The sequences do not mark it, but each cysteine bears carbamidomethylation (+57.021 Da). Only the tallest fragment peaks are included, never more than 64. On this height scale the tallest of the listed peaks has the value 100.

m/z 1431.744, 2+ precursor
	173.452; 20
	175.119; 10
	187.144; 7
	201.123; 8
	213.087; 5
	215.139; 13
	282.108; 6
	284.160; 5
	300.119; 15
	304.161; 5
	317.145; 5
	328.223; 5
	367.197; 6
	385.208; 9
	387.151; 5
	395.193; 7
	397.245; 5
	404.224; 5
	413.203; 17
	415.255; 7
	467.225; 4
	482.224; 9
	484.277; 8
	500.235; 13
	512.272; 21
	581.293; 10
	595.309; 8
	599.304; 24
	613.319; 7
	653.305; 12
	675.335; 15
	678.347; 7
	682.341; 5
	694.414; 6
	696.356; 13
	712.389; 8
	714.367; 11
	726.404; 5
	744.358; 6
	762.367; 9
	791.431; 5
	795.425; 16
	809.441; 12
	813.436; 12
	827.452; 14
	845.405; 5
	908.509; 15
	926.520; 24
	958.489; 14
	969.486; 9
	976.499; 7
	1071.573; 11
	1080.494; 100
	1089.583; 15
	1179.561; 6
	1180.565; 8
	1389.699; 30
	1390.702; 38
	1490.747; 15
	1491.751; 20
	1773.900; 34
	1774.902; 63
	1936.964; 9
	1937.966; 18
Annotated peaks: 175.119 (y1) | 304.161 (y2) | 467.225 (y3) | 653.305 (y4) | 1080.494 (y8) | 1179.561 (y9) | 1389.699 (y11) | 1490.747 (y12) | 1773.900 (y15) | 1936.964 (y16) | 215.139 (b2) | 328.223 (b3) | 415.255 (b4) | 714.367 (b7) | 827.452 (b8) | 926.520 (b9) | 1089.583 (b10) | 397.245 (b4-H2O) | 696.356 (b7-H2O) | 809.441 (b8-H2O) | 908.509 (b9-H2O) | 1071.573 (b10-H2O) | 187.144 (a2) | 201.123 (int. IS) | 213.087 (int. PD) | 282.108 (int. SPD-H2O) | 284.160 (int. PSV) | 300.119 (int. SPD) | 385.208 (int. PSVT) | 387.151 (int. SPDS) | 413.203 (int. ISPD) | 512.272 (int. PDSLV) | 675.335 (int. PDSLVY) | 1180.565 (y9 isotope) | 1390.702 (y11 isotope) | 1491.751 (y12 isotope) | 1774.902 (y15 isotope) | 1937.966 (y16 isotope)
Proposed peptide: TLISPDSLVYPSVTPLVPACVWYER (confident)
Molecular formula: C133H204N30O38S | Protein match: Hydrogenase-4 component G, large subunit (hyfG, A0AA86ANG5) | Residues the ladder does not order: T1-L2, P5-S7, P11-V13, P15-L16, P18-V21

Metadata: Species listed for the study: Sulfurospirillum multivorans and Sulfurospirillum cavolei NBRC 109482. The sample: material: cells; extract: crude extract, short SDS gel cleanup. Peptides were generated by digestion with trypsin. The instrument in this experiment was Orbitrap Fusion; ions were fragmented by HCD.